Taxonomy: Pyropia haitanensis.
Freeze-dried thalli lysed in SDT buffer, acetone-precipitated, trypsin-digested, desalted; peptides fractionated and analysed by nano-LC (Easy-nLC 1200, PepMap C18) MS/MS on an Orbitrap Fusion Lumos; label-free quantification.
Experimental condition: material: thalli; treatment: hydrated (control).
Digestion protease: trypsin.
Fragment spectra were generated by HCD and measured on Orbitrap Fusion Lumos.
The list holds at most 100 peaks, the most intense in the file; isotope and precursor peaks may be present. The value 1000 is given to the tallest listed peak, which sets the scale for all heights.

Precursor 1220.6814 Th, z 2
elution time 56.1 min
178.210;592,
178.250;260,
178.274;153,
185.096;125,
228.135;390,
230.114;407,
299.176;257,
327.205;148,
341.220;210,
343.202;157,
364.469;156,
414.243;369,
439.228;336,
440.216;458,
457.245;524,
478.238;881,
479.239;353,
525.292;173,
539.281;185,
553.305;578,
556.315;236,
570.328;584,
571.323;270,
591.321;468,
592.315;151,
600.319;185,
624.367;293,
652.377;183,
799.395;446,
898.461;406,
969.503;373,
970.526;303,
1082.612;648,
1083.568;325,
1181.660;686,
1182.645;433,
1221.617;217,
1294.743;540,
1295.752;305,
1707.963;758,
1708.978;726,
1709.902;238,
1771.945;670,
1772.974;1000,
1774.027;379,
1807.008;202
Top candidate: SAALNIVPTTTGAAQAVALVIPSM[+15.9949]K 90%
Modified residues: oxidation on M24 | Share of listed intensity explained: 35% | Bonds covered: 7 of 24 | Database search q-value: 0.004 | Source protein: Uncharacterized protein (I4F81_009581, A0ACC3CAQ7) | Position in protein: 275-299 | Residues the ladder does not order: S1-A3, P8-V20, P22-K25
Peak annotations: 478.238 y4; 591.321 y5; 1771.945 y18; 230.114 b3; 343.202 b4; 457.245 b5; 570.328 b6; 439.228 b5-H2O; 440.216 b5-NH3; 553.305 b6-NH3; 652.377 b7-NH3; 299.176 internal ALN; 327.205 internal NIV; 341.220 internal LNI; 479.239 y4 iso1